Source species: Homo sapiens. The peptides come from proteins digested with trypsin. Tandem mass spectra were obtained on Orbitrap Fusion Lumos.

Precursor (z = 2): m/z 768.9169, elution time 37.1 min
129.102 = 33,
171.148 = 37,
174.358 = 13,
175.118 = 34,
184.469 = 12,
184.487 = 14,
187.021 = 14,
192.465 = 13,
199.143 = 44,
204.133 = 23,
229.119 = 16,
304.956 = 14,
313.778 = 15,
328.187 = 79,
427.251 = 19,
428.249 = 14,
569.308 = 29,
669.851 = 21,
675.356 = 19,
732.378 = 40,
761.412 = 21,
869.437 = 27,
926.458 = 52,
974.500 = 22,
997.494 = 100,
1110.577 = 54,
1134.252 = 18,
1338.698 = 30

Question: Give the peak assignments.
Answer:
y1	175.118
y5	675.356
y6	732.378
y7	869.437
y8	926.458
y9	997.494
y10	1110.577
y12	1338.698
y12 2+	669.851
b2	199.143
b3	328.187
b4	427.251
a2	171.148
int(VE)	229.119

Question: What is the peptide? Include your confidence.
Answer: {"VVEVLAGHGHLYSR": "99%"}